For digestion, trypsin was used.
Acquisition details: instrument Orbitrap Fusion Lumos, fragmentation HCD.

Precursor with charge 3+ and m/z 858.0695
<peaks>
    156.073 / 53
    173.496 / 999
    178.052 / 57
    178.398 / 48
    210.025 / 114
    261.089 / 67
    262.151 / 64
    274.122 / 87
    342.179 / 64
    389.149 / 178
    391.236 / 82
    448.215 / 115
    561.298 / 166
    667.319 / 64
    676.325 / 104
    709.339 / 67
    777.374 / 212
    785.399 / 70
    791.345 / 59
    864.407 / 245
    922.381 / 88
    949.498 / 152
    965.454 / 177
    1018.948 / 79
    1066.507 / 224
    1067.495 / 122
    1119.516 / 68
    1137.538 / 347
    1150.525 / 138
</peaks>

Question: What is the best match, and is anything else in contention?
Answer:
1. MEQMSLMALADTIATTSTDIGESR (prob. 99%)

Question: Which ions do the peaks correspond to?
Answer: 262.151 -> y2 +SR, 448.215 -> y4 +GE, 561.298 -> y5 +I, 676.325 -> y6 +D, 777.374 -> y7 +T, 864.407 -> y8 +S, 965.454 -> y9 +T, 1066.507 -> y10 +T, 1137.538 -> y11 +A, 261.089 -> b2 +ME, 389.149 -> b3 +Q, 922.381 -> b8

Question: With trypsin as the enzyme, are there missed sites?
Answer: No missed cleavages.

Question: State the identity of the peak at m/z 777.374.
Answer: At m/z 777.374: y7, corresponding to the last 7 residues (TDIGESR), charge 1+.

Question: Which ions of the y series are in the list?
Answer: y2, y4, y5, y6, y7, y8, y9, y10 and y11.